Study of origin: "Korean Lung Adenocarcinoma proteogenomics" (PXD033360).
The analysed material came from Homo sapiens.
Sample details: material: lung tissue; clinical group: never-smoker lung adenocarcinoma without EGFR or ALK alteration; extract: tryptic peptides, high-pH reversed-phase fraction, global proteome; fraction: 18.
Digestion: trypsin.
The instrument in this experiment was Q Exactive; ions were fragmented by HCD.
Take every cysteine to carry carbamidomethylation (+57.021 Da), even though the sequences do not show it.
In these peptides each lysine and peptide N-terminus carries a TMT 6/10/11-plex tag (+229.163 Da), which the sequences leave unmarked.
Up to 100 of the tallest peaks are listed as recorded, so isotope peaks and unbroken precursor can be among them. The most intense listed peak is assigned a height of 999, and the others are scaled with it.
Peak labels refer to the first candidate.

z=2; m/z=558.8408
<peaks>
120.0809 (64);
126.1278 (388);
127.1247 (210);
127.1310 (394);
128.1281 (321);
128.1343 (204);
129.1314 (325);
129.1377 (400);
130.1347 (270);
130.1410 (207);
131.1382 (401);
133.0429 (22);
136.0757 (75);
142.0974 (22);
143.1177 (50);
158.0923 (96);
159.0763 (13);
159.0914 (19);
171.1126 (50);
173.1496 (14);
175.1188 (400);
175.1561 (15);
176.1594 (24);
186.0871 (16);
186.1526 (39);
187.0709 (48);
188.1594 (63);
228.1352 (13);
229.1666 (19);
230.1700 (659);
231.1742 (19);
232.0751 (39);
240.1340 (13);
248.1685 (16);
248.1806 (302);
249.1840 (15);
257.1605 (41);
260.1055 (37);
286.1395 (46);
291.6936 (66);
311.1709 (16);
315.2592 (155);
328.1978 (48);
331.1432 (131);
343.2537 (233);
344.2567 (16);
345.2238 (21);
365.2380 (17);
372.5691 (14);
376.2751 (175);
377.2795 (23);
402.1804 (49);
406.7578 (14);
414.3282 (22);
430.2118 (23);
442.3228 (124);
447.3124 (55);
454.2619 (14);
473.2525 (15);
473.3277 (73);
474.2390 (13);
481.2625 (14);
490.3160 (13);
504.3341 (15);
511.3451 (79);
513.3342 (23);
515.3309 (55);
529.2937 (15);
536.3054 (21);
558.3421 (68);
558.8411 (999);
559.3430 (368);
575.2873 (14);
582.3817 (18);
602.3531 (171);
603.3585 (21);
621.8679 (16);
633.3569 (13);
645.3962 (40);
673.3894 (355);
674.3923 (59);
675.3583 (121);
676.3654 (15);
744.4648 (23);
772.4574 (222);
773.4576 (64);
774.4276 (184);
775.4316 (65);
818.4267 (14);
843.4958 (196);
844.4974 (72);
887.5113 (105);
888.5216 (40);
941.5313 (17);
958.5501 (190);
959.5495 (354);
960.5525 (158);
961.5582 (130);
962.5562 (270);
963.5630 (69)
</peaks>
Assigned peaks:
  126.1278 reporter
  127.1247 reporter
  127.1310 reporter
  128.1281 reporter
  128.1343 reporter
  129.1314 reporter
  129.1377 reporter
  130.1347 reporter
  130.1410 reporter
  131.1382 reporter
  133.0429 imm. C(cam)
  158.0923 y1-17
  175.1188 y1
  230.1700 tag ion
  231.1742 tag ion iso1
  257.1605 y2-17
  315.2592 a1
  328.1978 y3-17
  331.1432 int VCA
  343.2537 b1
  344.2567 b1 iso1
  345.2238 y3
  402.1804 int CAVA
  414.3282 a2
  430.2118 int VCAV
  442.3228 b2
  515.3309 y5
  558.8411 p(2+)
  559.3430 p(2+) iso1
  602.3531 b3
  603.3585 b3 iso1
  645.3962 a4
  673.3894 b4
  674.3923 b4 iso1
  675.3583 y6
  676.3654 y6 iso1
  744.4648 a5
  772.4574 b5
  773.4576 b5 iso1
  774.4276 y7
  775.4316 y7 iso1
  843.4958 b6
  844.4974 b6 iso1
Call: LVCAVAVR
Reliability: secure, 99%
Alternatives: none in contention
Mods: only the fixed ones; Molecular formula: C46[13C]4H90N13[15N]O12S; Mass error: -1.6 ppm; Explained intensity: 72%; Protein match: Lipopolysaccharide-responsive and beige-like anchor protein (LRBA, P50851); Residues: 1446-1453; Organism: Homo sapiens